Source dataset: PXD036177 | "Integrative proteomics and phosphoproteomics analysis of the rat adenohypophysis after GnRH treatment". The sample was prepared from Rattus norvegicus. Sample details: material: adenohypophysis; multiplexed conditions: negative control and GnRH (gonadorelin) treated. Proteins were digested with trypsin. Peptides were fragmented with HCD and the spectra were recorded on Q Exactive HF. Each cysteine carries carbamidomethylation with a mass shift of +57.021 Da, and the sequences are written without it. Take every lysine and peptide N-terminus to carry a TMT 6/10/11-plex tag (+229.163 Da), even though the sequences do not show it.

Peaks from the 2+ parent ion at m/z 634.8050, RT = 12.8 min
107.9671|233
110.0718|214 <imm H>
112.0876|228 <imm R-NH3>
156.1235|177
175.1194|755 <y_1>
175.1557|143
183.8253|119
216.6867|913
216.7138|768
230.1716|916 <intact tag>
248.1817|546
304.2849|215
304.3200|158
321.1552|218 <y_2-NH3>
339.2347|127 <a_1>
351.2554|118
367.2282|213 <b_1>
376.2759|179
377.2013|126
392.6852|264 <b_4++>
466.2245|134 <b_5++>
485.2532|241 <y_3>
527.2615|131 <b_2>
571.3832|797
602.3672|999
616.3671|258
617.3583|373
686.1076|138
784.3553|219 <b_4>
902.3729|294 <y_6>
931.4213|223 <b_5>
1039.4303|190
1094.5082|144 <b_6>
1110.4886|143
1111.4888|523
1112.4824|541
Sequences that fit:
#1 HCQEFYR 95%
Calculated mass: 1267.5971 Da; Precursor mass error: -1.3 ppm; Matched intensity: 36%; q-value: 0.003; Protein match: Caspase recruitment domain-containing protein 19 (Card19, A0A0G2K7J6); Protein positions: 110-116; Species: Rattus norvegicus; Order taken from the database: Q3-E4